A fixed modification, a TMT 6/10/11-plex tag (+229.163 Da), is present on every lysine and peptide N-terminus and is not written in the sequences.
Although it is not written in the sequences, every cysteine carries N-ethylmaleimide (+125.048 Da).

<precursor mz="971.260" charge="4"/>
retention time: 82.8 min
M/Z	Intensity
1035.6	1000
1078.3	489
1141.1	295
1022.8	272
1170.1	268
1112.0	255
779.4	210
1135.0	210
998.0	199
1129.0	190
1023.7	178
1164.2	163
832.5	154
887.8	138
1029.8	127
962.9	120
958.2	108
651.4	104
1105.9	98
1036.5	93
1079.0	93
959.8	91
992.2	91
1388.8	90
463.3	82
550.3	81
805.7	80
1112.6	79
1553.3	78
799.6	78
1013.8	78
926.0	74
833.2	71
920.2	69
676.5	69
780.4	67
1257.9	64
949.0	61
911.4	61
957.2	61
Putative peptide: KGDVVHCWYTGTLPDGTVFDTNIQTSSK - 90%
Modifications: only the fixed ones; Chemical formula: C165[13C]12H272N39[15N]3O53S; Explained intensity: 49%; Bonds covered: 10 of 27; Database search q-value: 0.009; Residues whose order the peaks leave open: K1-L13, P14-D15, G16-T17, V18-F19, N22-I23, S27-K28
Peak labels: 463.3 = y2; 550.3 = y3; 651.4 = y4; 779.4 = y5; 920.2 = y15^2+; 1022.8 = b13^2+; 1129.0 = b15^2+; 805.7 = b17^3+; 887.8 = b19^3+; 926.0 = b20^3+; 959.8 = b21^3+; 1035.6 = b23^3+; 1078.3 = b24^3+; 1553.3 = y25-H2O^2+; 780.4 = y5 13C

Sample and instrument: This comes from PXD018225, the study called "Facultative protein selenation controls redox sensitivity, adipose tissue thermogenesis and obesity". The material is from Mus musculus. Protease: trypsin. MS/MS on LTQ Orbitrap Velos, fragmentation by CID. Fragment masses are of low resolution, good to about 0.5 m/z.